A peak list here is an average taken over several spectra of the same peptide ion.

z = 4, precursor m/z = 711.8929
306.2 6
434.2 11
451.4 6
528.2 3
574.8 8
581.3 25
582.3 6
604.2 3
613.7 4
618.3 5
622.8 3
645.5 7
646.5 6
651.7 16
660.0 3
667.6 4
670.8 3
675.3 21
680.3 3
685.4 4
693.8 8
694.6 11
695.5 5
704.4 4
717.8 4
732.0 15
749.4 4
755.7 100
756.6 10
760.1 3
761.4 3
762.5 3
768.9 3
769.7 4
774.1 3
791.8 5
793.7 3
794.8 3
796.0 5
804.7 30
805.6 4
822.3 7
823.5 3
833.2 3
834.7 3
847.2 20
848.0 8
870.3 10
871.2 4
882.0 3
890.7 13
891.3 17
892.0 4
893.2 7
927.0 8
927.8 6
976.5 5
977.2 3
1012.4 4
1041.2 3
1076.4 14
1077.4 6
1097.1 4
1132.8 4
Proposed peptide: [iTRAQ8plex]-DSGK[iTRAQ8plex]TEQQVSALVAQIFQMR
Confidence: very strong
Molecular formula: C109[13C]14H206N34[15N]2O38S
Calculated monoisotopic mass: 2843.5425 Da
Share of listed intensity explained: 18%
Protein: Signal recognition particle subunit SRP54, chloroplastic (FFC, P37107)
Protein positions: 480-499
Organism: Arabidopsis thaliana
Order not shown by the fragments: D1-A11, L12-A14, M19-R20
Matched peaks:
- 306.2: y2
- 434.2: y3
- 581.3: y4
- 582.3: y4 iso1
- 694.6: y5
- 695.5: y5 iso1
- 822.3: y6
- 823.5: y6 iso1
- 870.3: b11^2+
- 1076.4: b15^2+

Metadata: The sample was taken from Arabidopsis thaliana. Ions fragmented via CID. Low-resolution MS/MS; allow 0.5 m/z on fragment masses.